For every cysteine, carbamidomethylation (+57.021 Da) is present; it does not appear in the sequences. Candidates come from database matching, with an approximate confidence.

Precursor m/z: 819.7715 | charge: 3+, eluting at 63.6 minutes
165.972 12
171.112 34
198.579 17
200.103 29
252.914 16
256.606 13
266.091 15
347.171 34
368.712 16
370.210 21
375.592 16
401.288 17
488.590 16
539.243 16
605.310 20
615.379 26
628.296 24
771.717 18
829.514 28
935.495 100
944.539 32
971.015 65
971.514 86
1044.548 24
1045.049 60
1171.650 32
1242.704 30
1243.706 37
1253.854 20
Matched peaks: y3 401.288, y5 615.379, y7 829.514, y8 944.539, y10 1171.650, y11 1242.704, y17^2 935.495, y18^2 971.015, y19^2 1044.548, b2 171.112, b4 370.210, AQ internal 200.103, AQF internal 347.171, PSEDKA internal 628.296, y18^2 M+1 971.514, y11 M+1 1243.706
Ranked matches:
1) AVAQFAPSEDKAANLDTIVDLLR (firm, 99%)
PTMs: none
Calculated mass: 2456.2911 Da
Matched intensity: 71%
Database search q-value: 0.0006
Protein: Nitrilase/cyanide hydratase and apolipoprotein N-acyltransferase (MSMEG_3347, A0QXL6)
Protein positions: 6-28
Neutral mass: 2456.293 Da
Termini: one end was not made by the enzyme
Residues whose order the peaks leave open: A1-V2, A3-Q4, P7-A12, N14-L15, T17-I18, V19-D20, L21-R23

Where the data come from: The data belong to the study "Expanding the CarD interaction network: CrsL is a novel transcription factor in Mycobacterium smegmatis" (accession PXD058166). Species sampled: Mycolicibacterium smegmatis. Recorded for this sample: material: cells; genotype: wild type (untagged); time: stationary phase (24 h); medium: Middlebrook 7H9 with 0.2% glycerol and 0.05% Tween 80; extract: anti-FLAG immunoprecipitation eluate. The enzyme used for digestion was trypsin. Fragmentation by HCD; spectra measured on Orbitrap Fusion Lumos.